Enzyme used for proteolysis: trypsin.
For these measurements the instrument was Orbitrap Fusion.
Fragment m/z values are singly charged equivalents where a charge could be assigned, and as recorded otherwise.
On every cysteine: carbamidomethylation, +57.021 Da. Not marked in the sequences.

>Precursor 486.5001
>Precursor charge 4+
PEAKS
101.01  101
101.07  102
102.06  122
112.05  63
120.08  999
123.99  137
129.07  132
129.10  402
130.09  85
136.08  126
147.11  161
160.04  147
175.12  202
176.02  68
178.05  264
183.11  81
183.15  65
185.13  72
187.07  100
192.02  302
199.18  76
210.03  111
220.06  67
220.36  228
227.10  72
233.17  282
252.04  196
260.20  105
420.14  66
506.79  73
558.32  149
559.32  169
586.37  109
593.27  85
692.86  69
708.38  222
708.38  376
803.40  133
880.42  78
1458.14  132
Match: SGYREPLFLGDPANHAAK
ID confidence: 90%
Error: +0.8 ppm | Intensity explained: 39% | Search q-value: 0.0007 | Measured neutral mass: 1941.971 Da
Annotation:
m/z 102.06: Imm-E
m/z 120.08: Imm-F
m/z 129.10: y1-H2O
m/z 130.09: y1-NH3
m/z 136.08: Imm-Y
m/z 147.11: y1
m/z 593.27: b5
m/z 708.38: y7
m/z 803.40: b7
m/z 880.42: y9